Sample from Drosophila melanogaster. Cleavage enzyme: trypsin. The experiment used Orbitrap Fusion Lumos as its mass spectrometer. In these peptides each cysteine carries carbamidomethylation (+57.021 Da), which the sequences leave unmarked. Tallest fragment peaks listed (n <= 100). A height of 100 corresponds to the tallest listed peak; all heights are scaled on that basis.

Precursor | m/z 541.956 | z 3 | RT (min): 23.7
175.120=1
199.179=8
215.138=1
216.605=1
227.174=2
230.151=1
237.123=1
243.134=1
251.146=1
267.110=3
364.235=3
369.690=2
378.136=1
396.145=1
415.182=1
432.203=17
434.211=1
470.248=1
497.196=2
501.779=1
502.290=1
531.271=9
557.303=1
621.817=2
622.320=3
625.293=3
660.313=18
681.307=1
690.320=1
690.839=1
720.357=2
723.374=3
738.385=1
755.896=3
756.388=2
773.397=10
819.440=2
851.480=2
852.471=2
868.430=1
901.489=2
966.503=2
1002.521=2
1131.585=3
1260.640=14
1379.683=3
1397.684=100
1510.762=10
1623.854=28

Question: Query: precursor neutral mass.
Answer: The calculation (m/z − 1.00728) × 3 returns 1622.846 Da.

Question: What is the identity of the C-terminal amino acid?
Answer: R = arginine.

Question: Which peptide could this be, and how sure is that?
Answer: IIHEETKIEVPCR (99%)

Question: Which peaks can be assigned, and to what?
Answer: y1 = 175.120 | a2 = 199.179 | int. IE-CO = 215.138 | y3(2+) = 216.605 | b2 = 227.174 | int. TK = 230.151 | int. IE = 243.134 | int. HE = 267.110 | b3 = 364.235 | y3-NH3 = 415.182 | y3 = 432.203 | int. HEET = 497.196 | y8(2+) = 501.779 | y4 = 531.271 | y10-H2O(2+) = 621.817 | b5 = 622.320 | y5 = 660.313 | y11-NH3(2+) = 690.839 | b6 = 723.374 | y12(2+) = 755.896 | y6 = 773.397 | y7 = 901.489 | y9 = 1131.585 | y10 = 1260.640 | y11-H2O = 1379.683 | y11 = 1397.684 | y12 = 1510.762 | precursor = 1623.854